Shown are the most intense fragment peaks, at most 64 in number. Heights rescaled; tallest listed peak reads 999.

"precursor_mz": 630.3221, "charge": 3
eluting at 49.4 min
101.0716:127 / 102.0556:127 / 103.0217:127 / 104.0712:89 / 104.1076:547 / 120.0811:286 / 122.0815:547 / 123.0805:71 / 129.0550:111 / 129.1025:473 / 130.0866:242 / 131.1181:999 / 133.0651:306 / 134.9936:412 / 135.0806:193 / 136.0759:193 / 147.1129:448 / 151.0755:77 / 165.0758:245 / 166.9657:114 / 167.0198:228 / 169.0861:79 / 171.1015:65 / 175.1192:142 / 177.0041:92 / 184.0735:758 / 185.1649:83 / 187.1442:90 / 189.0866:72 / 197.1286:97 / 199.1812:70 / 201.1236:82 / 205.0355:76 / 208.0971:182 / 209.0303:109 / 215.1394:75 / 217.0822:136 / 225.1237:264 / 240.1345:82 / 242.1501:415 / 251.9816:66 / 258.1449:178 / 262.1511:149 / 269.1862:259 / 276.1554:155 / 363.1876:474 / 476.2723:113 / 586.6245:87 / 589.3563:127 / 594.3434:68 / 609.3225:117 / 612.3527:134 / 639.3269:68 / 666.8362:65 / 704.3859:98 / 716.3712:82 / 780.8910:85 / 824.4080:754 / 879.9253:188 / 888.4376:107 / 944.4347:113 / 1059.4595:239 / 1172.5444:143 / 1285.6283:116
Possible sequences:
* LQSEVDRLEDDLLSEK (confidence 0.99)
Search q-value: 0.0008; Order taken from the database: R7-D10
Marked peaks: y(1) +K (147.1129), y(2) +E (276.1554), y(3) +S (363.1876), y(4) +L (476.2723), y(5) +L (589.3563), y(6) +D (704.3859), y(10)(2+) (609.3225), y(11)(2+) +D (666.8362), y(12)(2+) +V (716.3712), y(13)(2+) +E (780.8910), y(14)(2+) +S (824.4080), y(15)(2+) +Q (888.4376), b(2) +LQ (242.1501), y(1)-H2O (129.1025), y(1)-NH3 (130.0866), y(2)-H2O (258.1449), y(15)-NH3(2+) (879.9253), b(2)-NH3 (225.1237), Q immonium (101.0716), E immonium (102.0556)

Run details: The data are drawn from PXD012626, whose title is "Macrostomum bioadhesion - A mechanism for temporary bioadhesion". Organism of origin: Macrostomum lignano. Conditions of this sample: strain: DV1. Digestion was done with trypsin. Recorded with HCD fragmentation (instrument: Q Exactive).